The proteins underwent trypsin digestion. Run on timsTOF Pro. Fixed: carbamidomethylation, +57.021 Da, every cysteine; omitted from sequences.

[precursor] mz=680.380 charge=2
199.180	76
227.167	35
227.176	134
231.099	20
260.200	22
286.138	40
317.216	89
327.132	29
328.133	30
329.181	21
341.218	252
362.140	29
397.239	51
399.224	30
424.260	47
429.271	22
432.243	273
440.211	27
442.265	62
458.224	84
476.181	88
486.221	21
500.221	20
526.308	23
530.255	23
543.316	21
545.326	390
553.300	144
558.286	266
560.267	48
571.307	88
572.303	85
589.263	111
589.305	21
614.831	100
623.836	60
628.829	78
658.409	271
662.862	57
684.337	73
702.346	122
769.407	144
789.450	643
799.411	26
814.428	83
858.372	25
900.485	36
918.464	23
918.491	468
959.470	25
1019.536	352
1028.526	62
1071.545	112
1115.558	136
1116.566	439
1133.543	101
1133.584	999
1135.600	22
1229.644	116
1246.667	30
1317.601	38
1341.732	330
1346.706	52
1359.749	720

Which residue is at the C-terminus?
K = lysine.

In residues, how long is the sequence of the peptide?
Number of residues: 12.

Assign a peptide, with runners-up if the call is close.
#1 LINTEMLIDGLK: 99%

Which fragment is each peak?
1133.58,y10+
1359.75,precursor+
789.45,y7+
918.49,y8+
1116.57,y10-NH3+
545.33,y5+
1019.54,y9+
432.24,y4+
658.41,y6+
558.29,y10-H2O++
341.22,b3+
553.30,b5-H2O+
227.18,b2+
702.35,b6+
1229.64,y11-NH3+
614.83,y11-H2O++
317.22,y3+
476.18,int NTEM
571.31,b5+
458.22,int INTE
199.18,a2+
684.34,b6-H2O+
442.27,b4+
623.84,y11++
286.14,int IDG
900.49,y8-H2O+
399.22,int LIDG
1246.67,y11+
362.14,int TEM
329.18,int INT

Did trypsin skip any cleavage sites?
No missed cleavages.

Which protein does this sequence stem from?
2,3-bisphosphoglycerate-dependent phosphoglycerate mutase (gpmA, B2UQ72), residues 505 to 516.

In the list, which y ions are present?
y3, y4, y5, y6, y7, y8, y9, y10 and y11.